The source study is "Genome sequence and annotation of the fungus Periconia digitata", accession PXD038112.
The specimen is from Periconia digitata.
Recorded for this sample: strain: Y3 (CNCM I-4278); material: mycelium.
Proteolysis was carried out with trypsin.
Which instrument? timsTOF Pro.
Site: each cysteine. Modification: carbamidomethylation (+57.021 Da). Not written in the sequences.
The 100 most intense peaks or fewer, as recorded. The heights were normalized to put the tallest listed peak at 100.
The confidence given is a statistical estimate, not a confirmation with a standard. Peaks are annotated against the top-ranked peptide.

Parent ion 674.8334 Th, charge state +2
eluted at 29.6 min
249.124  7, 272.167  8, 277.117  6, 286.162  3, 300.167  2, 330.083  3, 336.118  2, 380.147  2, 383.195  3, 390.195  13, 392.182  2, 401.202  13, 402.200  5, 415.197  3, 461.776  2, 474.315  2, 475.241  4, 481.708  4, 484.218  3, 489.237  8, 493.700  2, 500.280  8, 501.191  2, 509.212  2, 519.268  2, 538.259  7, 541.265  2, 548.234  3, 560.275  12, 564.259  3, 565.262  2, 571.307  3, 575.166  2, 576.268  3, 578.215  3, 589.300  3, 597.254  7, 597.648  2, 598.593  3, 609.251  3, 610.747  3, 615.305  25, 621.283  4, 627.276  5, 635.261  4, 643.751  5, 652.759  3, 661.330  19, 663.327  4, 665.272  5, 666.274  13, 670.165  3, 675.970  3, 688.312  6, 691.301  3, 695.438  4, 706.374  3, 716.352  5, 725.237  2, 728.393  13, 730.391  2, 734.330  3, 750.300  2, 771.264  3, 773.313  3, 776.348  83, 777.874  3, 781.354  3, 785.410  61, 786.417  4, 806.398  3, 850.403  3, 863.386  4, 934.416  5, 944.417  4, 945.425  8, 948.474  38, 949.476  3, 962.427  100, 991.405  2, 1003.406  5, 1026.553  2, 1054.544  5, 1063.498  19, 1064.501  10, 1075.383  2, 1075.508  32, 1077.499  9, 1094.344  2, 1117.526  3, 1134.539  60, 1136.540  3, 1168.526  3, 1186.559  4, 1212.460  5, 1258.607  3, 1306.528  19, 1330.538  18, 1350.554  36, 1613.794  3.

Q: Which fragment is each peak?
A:
mz,ion
272.167,y2 +PR
500.280,y4 +VE
615.305,y5 +D
728.393,y6 +L
785.410,y7 +G
1063.498,y9 +DY
1134.539,y10 +A
401.202,b4
564.259,b5 +Y
621.283,b6 +G
948.474,b9 +LDV
1077.499,b10 +E
1117.526,y10-NH3
383.195,b4-H2O
716.352,b7-H2O
336.118,internal DYG
565.262,b5+i
786.417,y7+i
949.476,b9+i
1064.501,y9+i

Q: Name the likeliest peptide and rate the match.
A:
1) TLADYGLDVEPR	near certain

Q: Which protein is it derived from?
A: Probable electron transfer flavoprotein subunit beta (PDIGIT_LOCUS10051, A0A9W4UJ60), residues 210 to 221.

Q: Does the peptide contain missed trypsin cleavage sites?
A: Missed sites: 0.

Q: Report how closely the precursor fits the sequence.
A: m/z (calc) = 674.8408; error = -11.0 ppm.